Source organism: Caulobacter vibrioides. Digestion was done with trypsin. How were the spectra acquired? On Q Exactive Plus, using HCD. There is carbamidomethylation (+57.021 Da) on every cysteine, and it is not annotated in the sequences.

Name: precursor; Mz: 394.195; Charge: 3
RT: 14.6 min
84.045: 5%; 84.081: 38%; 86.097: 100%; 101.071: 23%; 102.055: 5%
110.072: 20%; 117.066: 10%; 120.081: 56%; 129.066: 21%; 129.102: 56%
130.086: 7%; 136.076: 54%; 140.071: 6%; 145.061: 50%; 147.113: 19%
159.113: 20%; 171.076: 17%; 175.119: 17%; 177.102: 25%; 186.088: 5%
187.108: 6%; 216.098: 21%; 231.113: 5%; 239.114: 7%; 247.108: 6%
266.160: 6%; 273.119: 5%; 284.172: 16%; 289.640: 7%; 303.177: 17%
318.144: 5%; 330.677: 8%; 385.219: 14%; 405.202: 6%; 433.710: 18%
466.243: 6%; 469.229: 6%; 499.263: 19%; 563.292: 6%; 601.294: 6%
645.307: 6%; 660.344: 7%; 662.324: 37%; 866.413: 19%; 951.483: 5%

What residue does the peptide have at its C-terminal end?
Lysine, K.

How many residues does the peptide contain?
11 residues in total.

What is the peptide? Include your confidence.
VSGAGFYNTHK - secure, 99%

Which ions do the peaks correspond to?
y1 147.113
y2 284.172
y3 385.219
y4 499.263
y5 662.324
y6^2 405.202
y7 866.413
y7^2 433.710
y8^2 469.229
b2 187.108
y1-H2O 129.102
y1-NH3 130.086
y2-H2O 266.160
a2 159.113
int. GAG 186.088
int. SGA 216.098
int. SGAG 273.119
immonium K-NH3 84.081
immonium H 110.072
immonium F 120.081
immonium Y 136.076
Probable co-eluting peptide: ETYKPPYGAR (3+), giving y1 175.119, y3 303.177, y4 466.243, y5 563.292, y6 660.344